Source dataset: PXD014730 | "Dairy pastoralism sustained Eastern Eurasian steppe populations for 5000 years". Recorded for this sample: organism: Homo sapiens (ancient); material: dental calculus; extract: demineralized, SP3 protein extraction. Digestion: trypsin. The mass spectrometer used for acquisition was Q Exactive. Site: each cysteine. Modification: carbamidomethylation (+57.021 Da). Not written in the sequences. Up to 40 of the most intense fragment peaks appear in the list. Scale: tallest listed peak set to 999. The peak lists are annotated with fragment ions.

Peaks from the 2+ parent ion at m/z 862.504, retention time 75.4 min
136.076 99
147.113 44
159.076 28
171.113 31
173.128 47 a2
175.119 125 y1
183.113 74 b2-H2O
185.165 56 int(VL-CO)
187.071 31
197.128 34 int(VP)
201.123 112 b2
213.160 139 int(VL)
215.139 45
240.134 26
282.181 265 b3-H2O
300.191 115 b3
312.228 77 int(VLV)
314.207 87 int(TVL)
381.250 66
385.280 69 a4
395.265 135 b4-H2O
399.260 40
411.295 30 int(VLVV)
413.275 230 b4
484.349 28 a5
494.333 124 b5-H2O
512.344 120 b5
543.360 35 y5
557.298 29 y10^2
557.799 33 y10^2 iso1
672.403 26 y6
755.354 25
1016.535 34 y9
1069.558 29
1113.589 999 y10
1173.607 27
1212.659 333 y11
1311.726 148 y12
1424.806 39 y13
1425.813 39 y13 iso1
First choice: VTVLVVPTNEELAIAR (almost certain, 99%)
Modified residues: none
Molecular formula: C77H134N20O24
Calculated mass: 1722.9880 Da
Cleavages seen: 9 of 15